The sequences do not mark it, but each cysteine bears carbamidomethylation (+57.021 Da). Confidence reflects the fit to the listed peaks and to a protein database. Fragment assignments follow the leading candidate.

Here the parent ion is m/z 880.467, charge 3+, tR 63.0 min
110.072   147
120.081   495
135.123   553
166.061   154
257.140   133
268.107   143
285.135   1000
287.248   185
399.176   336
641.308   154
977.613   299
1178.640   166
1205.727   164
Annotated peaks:
110.072,immonium H
120.081,immonium F
135.123,y(1)-18
257.140,a(2)
285.135,b(2)
287.248,y(2)
399.176,b(3)
641.308,b(5)
977.613,y(8)
1205.727,y(10)
Peptide: FHNLEGFLEEFADIAK(+6)EDQIK(+6)K(+6) (confidence 90%)
Modified residues: a heavy SILAC label on K16, a heavy SILAC label on K21 and a heavy SILAC label on K22
Chemical formula: C102[13C]18H181N29O37
Protein: Chromodomain-helicase-DNA-binding protein 4 (Chd4, Q6PDQ2)
Protein's organism: Mus musculus
Stretches of unproven order: F1-H2, L4-E5, G6-A12, D13-I14, A15-I20

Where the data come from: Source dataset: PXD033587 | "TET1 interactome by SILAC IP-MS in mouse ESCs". This sample is of Mus musculus origin. Conditions of this sample: material: embryonic stem cells; silac mix: Tet1 FLAG IP (light) vs empty vector IP (heavy). Digest: trypsin. MS2 spectra: HCD, acquired on LTQ Orbitrap Velos.